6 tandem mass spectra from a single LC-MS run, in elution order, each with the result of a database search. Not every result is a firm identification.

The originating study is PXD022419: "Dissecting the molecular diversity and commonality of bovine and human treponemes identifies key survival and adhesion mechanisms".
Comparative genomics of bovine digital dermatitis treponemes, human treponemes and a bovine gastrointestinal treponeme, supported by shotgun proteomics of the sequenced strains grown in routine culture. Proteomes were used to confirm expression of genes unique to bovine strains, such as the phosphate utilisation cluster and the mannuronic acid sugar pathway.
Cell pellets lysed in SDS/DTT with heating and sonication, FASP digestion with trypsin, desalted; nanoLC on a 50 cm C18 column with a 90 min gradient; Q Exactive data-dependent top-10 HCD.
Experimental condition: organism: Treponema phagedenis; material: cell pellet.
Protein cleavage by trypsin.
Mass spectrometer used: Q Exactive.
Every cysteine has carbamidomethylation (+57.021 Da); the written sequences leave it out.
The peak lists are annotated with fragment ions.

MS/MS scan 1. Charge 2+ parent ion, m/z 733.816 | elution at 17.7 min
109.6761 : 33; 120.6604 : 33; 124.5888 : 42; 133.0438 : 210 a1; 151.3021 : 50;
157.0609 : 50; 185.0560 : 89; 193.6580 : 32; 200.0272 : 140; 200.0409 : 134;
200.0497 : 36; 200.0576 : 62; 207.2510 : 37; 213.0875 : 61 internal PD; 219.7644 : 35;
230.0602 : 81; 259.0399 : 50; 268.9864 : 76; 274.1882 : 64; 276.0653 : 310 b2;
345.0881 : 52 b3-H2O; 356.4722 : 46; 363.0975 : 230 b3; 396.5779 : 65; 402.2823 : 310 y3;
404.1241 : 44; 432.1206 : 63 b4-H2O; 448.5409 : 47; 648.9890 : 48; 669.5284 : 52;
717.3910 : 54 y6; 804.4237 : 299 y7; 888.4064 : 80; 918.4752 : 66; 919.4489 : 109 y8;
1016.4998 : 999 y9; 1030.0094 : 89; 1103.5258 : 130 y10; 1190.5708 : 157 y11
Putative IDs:
* CDSSPDSAEDVRK via the M+1 peak (probable)
Calculated mass: 1464.6151 Da | Cleavages seen: 7 of 12

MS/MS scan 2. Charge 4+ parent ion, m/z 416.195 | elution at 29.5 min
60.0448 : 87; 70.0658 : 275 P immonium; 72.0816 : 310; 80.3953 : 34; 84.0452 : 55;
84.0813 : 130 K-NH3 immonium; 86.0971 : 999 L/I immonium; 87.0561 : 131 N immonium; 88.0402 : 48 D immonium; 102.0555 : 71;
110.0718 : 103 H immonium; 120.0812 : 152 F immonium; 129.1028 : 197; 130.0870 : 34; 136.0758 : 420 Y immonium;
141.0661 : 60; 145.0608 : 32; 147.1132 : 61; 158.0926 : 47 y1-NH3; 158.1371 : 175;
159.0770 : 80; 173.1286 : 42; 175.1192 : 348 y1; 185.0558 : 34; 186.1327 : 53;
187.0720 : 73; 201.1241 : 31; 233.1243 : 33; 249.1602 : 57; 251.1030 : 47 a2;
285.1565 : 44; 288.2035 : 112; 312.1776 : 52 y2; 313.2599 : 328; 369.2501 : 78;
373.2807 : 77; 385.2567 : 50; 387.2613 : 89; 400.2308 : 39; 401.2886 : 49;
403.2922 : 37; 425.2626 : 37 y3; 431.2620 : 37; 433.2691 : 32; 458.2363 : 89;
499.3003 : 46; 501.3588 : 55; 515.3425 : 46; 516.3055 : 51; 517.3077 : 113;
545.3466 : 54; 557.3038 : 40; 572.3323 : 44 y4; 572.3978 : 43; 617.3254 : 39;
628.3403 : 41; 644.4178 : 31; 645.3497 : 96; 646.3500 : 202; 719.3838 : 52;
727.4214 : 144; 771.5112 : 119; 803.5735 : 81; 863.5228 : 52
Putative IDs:
* YDNPDDGKNAFIHR (unlikely)

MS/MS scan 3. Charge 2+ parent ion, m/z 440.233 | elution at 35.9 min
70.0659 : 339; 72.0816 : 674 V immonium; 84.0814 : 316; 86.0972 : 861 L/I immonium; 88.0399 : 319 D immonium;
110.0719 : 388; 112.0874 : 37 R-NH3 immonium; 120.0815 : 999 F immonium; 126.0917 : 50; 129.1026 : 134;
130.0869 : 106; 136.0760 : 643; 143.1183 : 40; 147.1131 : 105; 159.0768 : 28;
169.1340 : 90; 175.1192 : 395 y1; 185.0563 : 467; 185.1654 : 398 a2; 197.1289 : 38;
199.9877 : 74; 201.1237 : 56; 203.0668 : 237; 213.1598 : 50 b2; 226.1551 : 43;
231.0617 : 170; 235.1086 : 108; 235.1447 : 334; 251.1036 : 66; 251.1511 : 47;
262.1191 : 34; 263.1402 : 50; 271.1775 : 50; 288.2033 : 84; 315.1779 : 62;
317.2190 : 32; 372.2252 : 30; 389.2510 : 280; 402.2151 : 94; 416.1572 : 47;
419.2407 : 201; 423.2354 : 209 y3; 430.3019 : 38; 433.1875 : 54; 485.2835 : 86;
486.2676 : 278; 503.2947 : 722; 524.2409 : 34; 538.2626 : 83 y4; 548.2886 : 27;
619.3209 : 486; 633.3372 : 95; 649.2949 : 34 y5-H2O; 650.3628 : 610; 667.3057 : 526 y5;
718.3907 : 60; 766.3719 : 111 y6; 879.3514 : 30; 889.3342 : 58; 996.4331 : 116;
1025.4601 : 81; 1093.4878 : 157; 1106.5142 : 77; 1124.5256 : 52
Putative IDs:
* LVEDFTR (probable)
Calculated mass: 878.4498 Da | Cleavages seen: 5 of 6 | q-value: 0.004

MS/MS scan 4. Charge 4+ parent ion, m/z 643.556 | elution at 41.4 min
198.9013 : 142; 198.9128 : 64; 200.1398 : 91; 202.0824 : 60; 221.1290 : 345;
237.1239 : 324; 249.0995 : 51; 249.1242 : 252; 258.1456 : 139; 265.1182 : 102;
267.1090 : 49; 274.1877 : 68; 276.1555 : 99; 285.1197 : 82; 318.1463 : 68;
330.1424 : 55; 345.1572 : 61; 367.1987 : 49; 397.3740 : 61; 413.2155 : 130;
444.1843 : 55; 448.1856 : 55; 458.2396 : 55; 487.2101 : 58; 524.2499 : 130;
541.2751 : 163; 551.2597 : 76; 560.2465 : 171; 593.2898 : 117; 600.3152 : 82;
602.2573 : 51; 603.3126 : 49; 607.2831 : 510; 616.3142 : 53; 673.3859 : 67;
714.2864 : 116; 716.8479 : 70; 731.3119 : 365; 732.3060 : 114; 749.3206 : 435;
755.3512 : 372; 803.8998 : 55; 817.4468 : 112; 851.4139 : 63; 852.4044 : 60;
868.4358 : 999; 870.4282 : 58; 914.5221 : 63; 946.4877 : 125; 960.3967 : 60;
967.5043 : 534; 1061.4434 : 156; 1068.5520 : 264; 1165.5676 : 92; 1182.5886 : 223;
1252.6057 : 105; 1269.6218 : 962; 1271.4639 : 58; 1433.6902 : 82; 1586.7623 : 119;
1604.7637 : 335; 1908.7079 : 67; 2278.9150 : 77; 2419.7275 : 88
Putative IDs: not identified

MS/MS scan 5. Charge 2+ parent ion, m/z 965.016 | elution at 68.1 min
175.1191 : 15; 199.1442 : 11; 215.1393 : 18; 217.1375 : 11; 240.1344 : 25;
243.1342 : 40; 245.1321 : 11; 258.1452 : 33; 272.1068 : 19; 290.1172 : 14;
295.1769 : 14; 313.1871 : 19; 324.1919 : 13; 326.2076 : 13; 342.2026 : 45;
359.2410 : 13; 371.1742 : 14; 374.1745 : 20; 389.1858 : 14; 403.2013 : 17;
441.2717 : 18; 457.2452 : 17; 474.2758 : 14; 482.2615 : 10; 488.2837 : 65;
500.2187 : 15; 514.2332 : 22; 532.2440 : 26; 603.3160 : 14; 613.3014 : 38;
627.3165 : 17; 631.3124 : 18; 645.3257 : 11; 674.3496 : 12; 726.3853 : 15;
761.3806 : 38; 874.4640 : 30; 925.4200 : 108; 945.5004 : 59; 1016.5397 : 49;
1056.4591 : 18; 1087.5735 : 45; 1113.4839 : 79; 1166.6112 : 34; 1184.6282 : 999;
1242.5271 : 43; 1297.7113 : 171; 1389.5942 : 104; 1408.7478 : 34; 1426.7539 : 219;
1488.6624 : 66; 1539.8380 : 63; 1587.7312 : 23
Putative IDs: unassigned
Some peaks fit a peptide that may have been co-isolated: VGTMIELPAAALSADEIAR [z=2] - y1 175.12, b3 258.15, y3 359.24, b4 389.19, y4 488.28, b6 631.31, y6 674.35, y7 761.38, y8 874.46, y9 945.50, y10 1016.54, y11 1087.57, y12 1184.63, y13 1297.71, y14 1426.75, y15 1539.84

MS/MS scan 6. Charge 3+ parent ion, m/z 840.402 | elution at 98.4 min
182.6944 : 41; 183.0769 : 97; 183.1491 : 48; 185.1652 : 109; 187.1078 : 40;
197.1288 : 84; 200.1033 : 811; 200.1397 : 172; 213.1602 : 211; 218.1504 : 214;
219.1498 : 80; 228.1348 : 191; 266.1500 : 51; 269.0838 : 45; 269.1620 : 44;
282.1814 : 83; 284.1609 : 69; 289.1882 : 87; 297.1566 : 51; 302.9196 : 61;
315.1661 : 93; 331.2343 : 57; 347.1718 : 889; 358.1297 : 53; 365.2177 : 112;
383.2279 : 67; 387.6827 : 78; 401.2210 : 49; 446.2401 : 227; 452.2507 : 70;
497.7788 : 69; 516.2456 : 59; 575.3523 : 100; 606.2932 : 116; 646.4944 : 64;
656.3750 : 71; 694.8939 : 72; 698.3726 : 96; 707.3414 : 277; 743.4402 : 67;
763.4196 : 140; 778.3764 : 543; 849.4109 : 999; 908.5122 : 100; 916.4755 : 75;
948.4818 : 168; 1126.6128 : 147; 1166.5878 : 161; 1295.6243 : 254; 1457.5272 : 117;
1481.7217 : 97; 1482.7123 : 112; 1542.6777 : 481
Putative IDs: no reliable match
Some peaks fit a peptide that may have been co-isolated: AQFVPLPVSVSVEFAVAATDCIAK [z=3] - b2 200.10, y2 218.15, y3 331.23, b3 347.17, b4 446.24, y5 606.29, b6 656.38, y6 707.34, y7 778.38, y8 849.41, y9 948.48, y11 1166.59, y12 1295.62, y14 1481.72